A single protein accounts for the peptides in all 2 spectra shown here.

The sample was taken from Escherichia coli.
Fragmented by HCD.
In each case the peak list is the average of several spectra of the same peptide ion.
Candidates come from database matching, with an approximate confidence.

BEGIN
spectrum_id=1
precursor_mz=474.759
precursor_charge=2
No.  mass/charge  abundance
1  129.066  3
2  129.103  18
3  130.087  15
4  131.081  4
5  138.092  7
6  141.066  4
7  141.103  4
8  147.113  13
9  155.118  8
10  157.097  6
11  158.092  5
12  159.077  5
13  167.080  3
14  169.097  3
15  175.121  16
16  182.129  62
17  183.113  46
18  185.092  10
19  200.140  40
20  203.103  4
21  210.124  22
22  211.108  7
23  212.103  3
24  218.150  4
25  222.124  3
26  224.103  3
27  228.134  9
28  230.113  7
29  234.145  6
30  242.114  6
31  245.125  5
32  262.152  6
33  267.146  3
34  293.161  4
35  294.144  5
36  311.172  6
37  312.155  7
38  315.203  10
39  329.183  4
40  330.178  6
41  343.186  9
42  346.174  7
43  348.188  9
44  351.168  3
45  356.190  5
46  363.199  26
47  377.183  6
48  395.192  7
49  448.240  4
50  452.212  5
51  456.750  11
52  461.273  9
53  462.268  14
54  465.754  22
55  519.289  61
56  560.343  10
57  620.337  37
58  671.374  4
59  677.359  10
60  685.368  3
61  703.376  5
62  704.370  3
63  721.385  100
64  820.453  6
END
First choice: QVTTGVTSR
Estimated confidence: near certain, 99%
Fragment ions: 129.103 internal-GV-CO; 131.081 internal-TG-CO; 141.066 internal-TG-H2O; 157.097 internal-GV; 158.092 y1-NH3; 159.077 internal-TG; 175.121 y1; 185.092 internal-TT-H2O; 200.140 a2; 203.103 internal-TT; 210.124 b2-H2O; 211.108 b2-NH3; 228.134 b2; 245.125 y2-NH3; 262.152 y2; 311.172 b3-H2O; 312.155 b3-NH3; 329.183 b3; 346.174 y3-NH3; 363.199 y3; 462.268 y4; 465.754 precursor-H2O++; 519.289 y5; 620.337 y6; 703.376 y7-H2O; 704.370 y7-H2O isotope; 721.385 y7; 820.453 y8

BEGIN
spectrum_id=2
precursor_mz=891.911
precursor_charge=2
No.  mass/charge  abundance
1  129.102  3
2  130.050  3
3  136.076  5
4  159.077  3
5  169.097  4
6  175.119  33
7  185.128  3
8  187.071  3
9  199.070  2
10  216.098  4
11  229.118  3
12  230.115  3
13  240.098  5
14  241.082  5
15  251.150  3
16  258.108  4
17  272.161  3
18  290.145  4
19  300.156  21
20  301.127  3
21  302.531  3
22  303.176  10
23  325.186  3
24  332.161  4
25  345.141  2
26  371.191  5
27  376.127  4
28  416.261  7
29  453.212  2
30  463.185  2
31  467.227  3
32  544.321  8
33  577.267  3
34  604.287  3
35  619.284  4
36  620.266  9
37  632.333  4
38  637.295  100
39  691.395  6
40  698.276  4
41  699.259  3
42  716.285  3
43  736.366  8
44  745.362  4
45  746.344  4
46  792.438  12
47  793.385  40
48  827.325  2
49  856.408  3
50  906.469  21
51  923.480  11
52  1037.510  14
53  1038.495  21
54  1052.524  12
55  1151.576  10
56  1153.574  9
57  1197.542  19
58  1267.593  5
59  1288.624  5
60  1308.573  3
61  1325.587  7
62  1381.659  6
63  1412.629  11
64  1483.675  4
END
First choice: ADLASQC(+57.02)MLGVPSYDR
Estimated confidence: near certain, 99%
Fragment ions: 136.076 imm(Y); 159.077 a2; 175.119 y1; 185.128 internal-LA; 187.071 b2; 216.098 internal-SQ; 229.118 internal-DL; 272.161 a3; 290.145 y2; 300.156 b3; 371.191 b4; 376.127 internal-SQC(+57.02); 453.212 y3; 463.185 internal-PSYD; 619.284 y5-H2O; 620.266 y5-NH3; 637.295 y5; 736.366 y6; 793.385 y7; 906.469 y8; 1037.510 y9; 1197.542 y10; 1308.573 y11-NH3; 1325.587 y11; 1412.629 y12; 1483.675 y13

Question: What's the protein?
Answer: LPS-assembly protein LptD (lptD, P31554).

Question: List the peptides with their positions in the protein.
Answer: ADLASQCMLGVPSYDR (25-40), QVTTGVTSR (557-565).

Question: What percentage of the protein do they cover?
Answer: That is 25 of 784 residues, so 3%.